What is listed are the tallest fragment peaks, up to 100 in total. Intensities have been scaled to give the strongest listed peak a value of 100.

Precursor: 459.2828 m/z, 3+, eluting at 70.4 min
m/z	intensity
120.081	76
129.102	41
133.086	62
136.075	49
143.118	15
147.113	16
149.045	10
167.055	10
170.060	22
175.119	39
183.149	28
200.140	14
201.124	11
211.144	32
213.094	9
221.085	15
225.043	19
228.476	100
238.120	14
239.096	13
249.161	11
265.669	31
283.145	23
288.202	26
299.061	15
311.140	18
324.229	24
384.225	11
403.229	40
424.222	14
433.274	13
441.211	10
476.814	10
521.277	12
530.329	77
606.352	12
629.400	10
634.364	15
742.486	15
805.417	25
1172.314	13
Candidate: FYLPILVPSAKK (firm)
PTMs: none; Monoisotopic mass: 1374.8275 Da; Precursor mass error: -0.7 ppm; Intensity explained: 45%; Bonds covered: 8 of 11; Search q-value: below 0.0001; Protein: Glycosyltransferase 8 domain-containing protein 1 (GLT8D1, Q68CQ7); Residues: 155-166; Residues whose order the peaks leave open: F1-Y2, S9-K11
Peak assignments: 120.081 is imm. F, 129.102 is y1-H2O, 136.075 is imm. Y, 147.113 is y1, 265.669 is y5²⁺, 283.145 is a2, 311.140 is b2, 324.229 is internal LPI, 384.225 is internal PSAK, 424.222 is b3, 433.274 is y4, 476.814 is y9²⁺, 521.277 is b4, 530.329 is y5, 629.400 is y6, 634.364 is b5, 742.486 is y7

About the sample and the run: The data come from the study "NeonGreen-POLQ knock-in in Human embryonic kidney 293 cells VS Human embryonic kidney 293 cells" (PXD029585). The sample under study is from Homo sapiens. Sample details: strain: HEK-293T; material: nuclear extract; extract: mNeonGreen-Trap immunoprecipitation. Digestion protease: trypsin. Note that the data were acquired on Orbitrap Exploris 480 with HCD fragmentation.